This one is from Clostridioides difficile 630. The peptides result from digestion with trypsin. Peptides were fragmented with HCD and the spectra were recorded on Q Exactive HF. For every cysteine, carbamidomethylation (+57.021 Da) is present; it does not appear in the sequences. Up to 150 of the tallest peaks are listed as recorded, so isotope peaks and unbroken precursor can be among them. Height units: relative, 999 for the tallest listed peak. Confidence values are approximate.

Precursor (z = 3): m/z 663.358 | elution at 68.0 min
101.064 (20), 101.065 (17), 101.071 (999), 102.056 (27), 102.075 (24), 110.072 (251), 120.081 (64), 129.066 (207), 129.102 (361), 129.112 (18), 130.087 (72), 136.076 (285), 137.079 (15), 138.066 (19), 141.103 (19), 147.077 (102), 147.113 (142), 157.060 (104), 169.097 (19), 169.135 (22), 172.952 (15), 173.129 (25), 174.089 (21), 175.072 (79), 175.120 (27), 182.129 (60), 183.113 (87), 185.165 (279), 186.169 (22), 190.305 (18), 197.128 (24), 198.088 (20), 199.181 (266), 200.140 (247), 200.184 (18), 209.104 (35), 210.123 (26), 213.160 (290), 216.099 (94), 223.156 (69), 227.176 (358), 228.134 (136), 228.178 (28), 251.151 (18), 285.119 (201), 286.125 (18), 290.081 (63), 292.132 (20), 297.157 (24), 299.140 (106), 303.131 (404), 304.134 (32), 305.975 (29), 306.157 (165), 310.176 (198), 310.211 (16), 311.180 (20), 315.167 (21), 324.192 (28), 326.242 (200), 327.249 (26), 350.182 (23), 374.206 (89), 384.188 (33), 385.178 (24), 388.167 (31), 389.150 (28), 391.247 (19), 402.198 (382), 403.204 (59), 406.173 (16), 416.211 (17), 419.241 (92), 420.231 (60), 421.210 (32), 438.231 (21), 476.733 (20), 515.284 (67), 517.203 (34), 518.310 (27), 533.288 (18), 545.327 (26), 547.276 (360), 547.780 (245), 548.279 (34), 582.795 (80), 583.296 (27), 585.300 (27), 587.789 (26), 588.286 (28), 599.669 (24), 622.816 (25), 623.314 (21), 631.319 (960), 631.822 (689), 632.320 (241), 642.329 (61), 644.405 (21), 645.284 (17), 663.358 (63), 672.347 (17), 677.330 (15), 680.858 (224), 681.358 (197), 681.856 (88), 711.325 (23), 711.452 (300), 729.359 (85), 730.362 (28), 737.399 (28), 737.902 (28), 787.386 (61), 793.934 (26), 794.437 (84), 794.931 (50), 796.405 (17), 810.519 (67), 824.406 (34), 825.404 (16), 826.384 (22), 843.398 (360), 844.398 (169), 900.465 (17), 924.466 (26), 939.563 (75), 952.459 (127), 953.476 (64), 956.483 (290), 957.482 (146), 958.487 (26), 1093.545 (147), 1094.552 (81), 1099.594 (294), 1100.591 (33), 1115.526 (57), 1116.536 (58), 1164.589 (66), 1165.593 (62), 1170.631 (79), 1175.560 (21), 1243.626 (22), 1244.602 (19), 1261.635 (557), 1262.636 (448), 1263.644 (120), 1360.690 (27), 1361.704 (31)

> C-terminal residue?
Lysine [K].

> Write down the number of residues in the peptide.
Number of residues: 18.

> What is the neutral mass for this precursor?
Neutral mass = 3 × (m/z − 1.00728) = 1987.052 Da.

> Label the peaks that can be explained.
101.071 -> immonium Q; 102.075 -> immonium Q iso1; 110.072 -> immonium H; 120.081 -> immonium F; 129.102 -> y1-H2O; 130.087 -> y1-NH3; 136.076 -> immonium Y; 137.079 -> immonium Y iso1; 141.103 -> PA-CO internal; 147.077 -> a2; 147.113 -> y1; 157.060 -> b2-H2O; 169.097 -> PA internal; 169.135 -> VP-CO internal; 175.072 -> b2; 185.165 -> VI-CO internal; 186.169 -> VI-CO internal iso1; 197.128 -> VP internal; 198.088 -> SQ-H2O internal; 199.181 -> II-CO internal; 200.140 -> QV-CO internal; 200.184 -> II-CO internal iso1; 209.104 -> AH internal; 213.160 -> VI internal; 216.099 -> SQ internal; 223.156 -> HI-CO internal; 227.176 -> II internal; 228.134 -> QV internal; 228.178 -> II internal iso1; 251.151 -> HI internal; 285.119 -> b3-H2O; 286.125 -> b3-H2O iso1; 292.132 -> QY internal; 297.157 -> SQV-H2O internal; 303.131 -> b3; 304.134 -> b3 iso1; 306.157 -> PAH internal; 310.176 -> y2; 310.211 -> IVP internal; 311.180 -> y2 iso1; 315.167 -> SQV internal; 326.242 -> VII internal; 327.249 -> VII internal iso1; 374.206 -> a4; 384.188 -> b4-H2O; 385.178 -> b4-NH3; 402.198 -> b4; 403.204 -> b4 iso1; 406.173 -> NSGF internal; 419.241 -> PAHI internal; 421.210 -> y3-NH3; 438.231 -> y3; 515.284 -> b5; 533.288 -> PAHIN internal; 547.276 -> y9 2+; 547.780 -> y9 2+ iso1; 548.279 -> y9 2+ iso2; 582.795 -> y10 2+; 583.296 -> y10 2+ iso1; 585.300 -> y4; 622.816 -> y11-NH3 2+; 623.314 -> y11-NH3 2+ iso1; 631.319 -> y11 2+; 631.822 -> y11 2+ iso1; 632.320 -> y11 2+ iso2; 642.329 -> y5; 663.358 -> prec 3+; 672.347 -> y12-NH3 2+; 680.858 -> y12 2+; 681.358 -> y12 2+ iso1; 681.856 -> y12 2+ iso2; 729.359 -> y6; 730.362 -> y6 iso1; 737.399 -> y13 2+; 737.902 -> y13 2+ iso1; 793.934 -> y14 2+; 826.384 -> y7-NH3; 843.398 -> y7; 844.398 -> y7 iso1; 956.483 -> y8; 957.482 -> y8 iso1; 958.487 -> y8 iso2; 1093.545 -> y9; 1094.552 -> y9 iso1; 1164.589 -> y10; 1165.593 -> y10 iso1; 1243.626 -> y11-H2O; 1244.602 -> y11-NH3; 1261.635 -> y11; 1262.636 -> y11 iso1; 1263.644 -> y11 iso2; 1360.690 -> y12; 1361.704 -> y12 iso1

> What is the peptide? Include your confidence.
SSQVIIVPAHINSGFQYK - confident

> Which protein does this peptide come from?
Transcription-repair-coupling factor (mfd, Q181A0), residues 436 to 453.

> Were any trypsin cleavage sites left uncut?
Zero.

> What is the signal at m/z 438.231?
The identity of the m/z 438.231 peak is y3: the last 3 residues (QYK), charge 1+.

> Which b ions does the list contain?
b2, b3, b4 and b5.